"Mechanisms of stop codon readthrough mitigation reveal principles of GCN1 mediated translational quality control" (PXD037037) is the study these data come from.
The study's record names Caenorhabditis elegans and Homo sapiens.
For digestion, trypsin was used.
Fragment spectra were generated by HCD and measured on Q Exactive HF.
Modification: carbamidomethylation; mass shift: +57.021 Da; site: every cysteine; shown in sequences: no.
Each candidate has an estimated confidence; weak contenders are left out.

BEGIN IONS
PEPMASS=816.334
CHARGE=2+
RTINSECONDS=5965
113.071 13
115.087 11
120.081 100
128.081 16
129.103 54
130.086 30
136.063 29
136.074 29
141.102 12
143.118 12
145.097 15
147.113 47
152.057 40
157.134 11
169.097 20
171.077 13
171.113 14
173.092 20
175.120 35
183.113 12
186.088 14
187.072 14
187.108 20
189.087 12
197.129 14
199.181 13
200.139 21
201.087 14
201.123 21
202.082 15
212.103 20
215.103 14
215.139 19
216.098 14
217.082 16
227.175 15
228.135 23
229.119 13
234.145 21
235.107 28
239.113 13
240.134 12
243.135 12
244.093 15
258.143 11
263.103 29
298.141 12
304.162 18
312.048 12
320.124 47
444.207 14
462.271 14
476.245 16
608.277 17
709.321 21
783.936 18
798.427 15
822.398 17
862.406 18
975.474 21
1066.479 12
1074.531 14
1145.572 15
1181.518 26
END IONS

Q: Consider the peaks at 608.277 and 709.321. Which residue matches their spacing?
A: The observed gap, 101.044, agrees with the residue mass of threonine (T), 101.048.

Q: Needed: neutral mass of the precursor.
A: From (m/z − 1.00728) × 2 we get 1630.653 Da.

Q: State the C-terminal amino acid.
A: The residue is lysine (K).

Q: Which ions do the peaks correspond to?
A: 120.081 = F immonium, 129.103 = y1-18, 130.086 = y1-17, 147.113 = y1, 234.145 = y2, 235.107 = a2, 263.103 = b2, 320.124 = b3, 608.277 = y5, 709.321 = y6, 822.398 = y7, 1066.479 = y9, 1181.518 = y10

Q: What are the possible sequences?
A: FDGMDDELTDQMSK
ID confidence: almost certain, 99%
Runners-up: none close

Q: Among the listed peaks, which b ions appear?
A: b2 and b3.

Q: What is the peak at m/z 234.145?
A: Ion y2 is the peak at m/z 234.145: the last 2 residues (SK), charge 1+.